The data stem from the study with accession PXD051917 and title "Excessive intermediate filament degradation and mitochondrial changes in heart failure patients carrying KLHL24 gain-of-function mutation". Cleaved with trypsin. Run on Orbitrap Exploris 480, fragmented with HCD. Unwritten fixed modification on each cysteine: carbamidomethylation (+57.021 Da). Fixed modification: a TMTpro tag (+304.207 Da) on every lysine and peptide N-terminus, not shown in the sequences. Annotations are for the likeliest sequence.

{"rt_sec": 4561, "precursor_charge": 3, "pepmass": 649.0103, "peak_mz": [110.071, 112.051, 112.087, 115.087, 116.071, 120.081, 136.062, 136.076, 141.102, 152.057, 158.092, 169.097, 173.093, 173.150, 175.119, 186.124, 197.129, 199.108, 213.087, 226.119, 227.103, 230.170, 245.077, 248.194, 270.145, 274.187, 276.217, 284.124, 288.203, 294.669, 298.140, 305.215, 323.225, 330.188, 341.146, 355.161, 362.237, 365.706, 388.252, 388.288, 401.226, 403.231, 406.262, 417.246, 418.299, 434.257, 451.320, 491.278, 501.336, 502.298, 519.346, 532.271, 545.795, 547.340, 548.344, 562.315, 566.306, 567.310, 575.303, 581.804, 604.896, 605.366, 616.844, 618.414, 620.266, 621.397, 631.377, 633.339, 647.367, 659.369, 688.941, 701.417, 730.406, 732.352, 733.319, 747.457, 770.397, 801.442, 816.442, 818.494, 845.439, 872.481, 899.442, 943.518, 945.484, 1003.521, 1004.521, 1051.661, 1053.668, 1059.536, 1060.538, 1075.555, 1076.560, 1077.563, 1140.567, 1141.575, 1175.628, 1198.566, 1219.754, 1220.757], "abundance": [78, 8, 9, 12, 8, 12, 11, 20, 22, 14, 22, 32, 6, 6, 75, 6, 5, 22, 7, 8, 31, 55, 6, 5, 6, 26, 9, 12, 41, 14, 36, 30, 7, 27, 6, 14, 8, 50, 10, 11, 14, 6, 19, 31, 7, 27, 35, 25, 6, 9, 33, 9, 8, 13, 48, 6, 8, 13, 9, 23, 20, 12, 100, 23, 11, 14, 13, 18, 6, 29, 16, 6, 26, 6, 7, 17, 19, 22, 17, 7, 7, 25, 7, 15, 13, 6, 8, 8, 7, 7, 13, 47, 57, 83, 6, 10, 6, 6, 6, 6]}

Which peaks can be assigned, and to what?
- 110.071: H immonium
- 112.087: R-NH3 immonium
- 158.092: y(1)-NH3
- 175.119: y(1)
- 274.187: y(2)
- 305.215: tag ion
- 403.231: y(3)
- 406.262: b(1)
- 501.336: b(2)-H2O
- 502.298: y(4)
- 519.346: b(2)
- 618.414: b(3)
- 633.339: y(5)
- 747.457: b(4)
- 770.397: y(6)
- 818.494: b(5)
- 899.442: y(7)
- 1175.628: b(8)
- 1198.566: y(10)

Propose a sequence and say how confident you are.
TLVEANNEHMVEVR, probability 0.99

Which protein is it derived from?
Lysine-specific demethylase 6A (KDM6A, O15550), residues 988 to 1001; it is shared, with other genes numbering 1.